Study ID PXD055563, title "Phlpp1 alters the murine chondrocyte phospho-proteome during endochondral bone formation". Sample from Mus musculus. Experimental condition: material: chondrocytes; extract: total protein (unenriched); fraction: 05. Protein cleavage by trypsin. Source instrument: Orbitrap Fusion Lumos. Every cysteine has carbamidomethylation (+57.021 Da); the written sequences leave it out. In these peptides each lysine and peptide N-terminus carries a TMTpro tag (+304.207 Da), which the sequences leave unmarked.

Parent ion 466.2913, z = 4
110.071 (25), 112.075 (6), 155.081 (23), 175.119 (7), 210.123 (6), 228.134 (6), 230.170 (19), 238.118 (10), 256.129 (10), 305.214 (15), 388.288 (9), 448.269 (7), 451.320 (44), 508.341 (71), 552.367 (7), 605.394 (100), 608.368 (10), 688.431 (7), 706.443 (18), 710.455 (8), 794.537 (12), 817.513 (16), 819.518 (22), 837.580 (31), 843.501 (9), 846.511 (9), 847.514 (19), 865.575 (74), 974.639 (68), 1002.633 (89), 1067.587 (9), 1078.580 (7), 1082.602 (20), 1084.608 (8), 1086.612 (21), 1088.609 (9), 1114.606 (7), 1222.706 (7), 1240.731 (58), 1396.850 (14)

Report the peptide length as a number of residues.
Its length is 10 residues.

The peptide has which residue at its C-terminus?
K = lysine.

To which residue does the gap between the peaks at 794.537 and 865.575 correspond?
Observed 71.038, residue mass 71.037, matched to alanine (A).

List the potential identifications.
- KGAHPGTPGK	99%

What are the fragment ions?
imm. H 110.071 | internal PG 155.081 | internal PGT-H2O 238.118 | internal PGT 256.129 | whole tag 305.214 | y(1) 451.320 | y(2) 508.341 | y(3) 605.394 | y(4)-H2O 688.431 | y(4) 706.443 | b(2) 794.537 | a(3) 837.580 | b(3) 865.575 | a(4) 974.639 | b(4) 1002.633 | b(7)-NH3 1240.731